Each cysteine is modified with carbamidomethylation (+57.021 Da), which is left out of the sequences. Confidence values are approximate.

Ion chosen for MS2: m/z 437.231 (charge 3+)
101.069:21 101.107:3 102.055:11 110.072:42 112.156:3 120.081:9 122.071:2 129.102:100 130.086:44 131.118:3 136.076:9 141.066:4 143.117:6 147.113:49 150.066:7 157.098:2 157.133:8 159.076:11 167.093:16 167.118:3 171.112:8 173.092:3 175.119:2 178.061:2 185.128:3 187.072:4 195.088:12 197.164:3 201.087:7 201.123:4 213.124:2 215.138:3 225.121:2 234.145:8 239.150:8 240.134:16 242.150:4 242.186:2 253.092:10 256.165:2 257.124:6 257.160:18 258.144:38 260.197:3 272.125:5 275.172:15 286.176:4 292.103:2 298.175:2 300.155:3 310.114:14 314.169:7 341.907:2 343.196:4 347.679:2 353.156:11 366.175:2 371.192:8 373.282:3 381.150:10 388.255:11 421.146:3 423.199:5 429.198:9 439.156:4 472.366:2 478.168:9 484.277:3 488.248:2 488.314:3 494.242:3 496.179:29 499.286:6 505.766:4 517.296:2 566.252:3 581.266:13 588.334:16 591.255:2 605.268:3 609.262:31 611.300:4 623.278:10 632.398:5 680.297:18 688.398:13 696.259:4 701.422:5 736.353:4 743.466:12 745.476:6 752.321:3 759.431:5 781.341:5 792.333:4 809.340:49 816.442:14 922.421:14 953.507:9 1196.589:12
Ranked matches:
1. LGEGHDIAEIQK, probability 99%
Modifications: none
Chemical formula: C56H92N16O20
Theoretical neutral mass: 1308.6674 Da
Backbone bonds with an ion: 11 of 11
Source protein: Glycine reductase complex protein GrdC (grdC, S6A7X5)
Observed mass: 1308.671 Da
Order not shown by the fragments: none
Ion assignments: y1-H2O+ = 129.102, y1+ = 147.113, y1-NH3+ = 130.086, immonium H = 110.072, y2-NH3+ = 258.144, b6+ = 609.262, immonium Q = 101.069, y2-H2O+ = 257.160, y5+ = 588.334, y2+ = 275.172, b9+ = 922.421, y7+ = 816.442, internal GHD = 310.114, a6+ = 581.266, y11+ = 1196.589, immonium E = 102.055, y3+ = 388.255, internal GEGH = 381.150, internal DIAE = 429.198, y8+ = 953.507, internal EIQ = 371.192, b2+ = 171.112, internal IAE = 314.169, y4-H2O+ = 499.286, a2+ = 143.117, y6+ = 701.422, internal GHDI = 423.199, y9++ = 505.766, internal EGHD = 439.156, immonium K = 101.107, b3+ = 300.155, b6-H2O+ = 591.255, y4+ = 517.296, internal HDI = 366.175

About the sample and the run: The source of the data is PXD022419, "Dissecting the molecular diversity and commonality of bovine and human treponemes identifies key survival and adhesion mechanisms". Recorded for this sample: organism: Treponema pedis; material: cell pellet. The protein sample was treated with trypsin for digestion. MS instrument: Q Exactive.